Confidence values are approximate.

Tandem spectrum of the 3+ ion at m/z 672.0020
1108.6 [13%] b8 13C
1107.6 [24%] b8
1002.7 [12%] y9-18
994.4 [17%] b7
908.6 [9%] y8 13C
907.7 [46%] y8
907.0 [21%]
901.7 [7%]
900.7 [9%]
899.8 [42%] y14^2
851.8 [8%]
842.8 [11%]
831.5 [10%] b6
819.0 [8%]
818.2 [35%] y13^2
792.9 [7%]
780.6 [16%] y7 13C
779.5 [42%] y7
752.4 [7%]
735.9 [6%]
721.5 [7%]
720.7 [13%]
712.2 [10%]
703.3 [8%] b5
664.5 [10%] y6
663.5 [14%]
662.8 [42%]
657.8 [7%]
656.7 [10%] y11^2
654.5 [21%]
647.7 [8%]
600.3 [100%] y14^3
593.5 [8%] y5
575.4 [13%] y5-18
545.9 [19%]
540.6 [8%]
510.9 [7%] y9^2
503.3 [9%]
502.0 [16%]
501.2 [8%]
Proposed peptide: SEYH[Carbamidomethyl]EQYLKDAVLSFK
Estimated confidence: moderate
Alternatives: [Carbamidomethyl]-SEYHEQYLKDAVLSFK - very weak
The doubt is over which residue is modified.
Measured neutral mass: 2012.984 Da

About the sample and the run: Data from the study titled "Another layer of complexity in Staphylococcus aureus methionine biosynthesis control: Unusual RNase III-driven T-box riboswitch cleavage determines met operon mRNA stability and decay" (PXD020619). Material from Staphylococcus aureus subsp. aureus str. Newman was analysed. Sample conditions: strain: Newman; material: cells; medium: chemically defined medium without methionine; treatment: methionine addition after methionine deprivation; dose: 10 mM methionine. Cleaved with trypsin. MS2 resolution: low (0.5 m/z tolerance).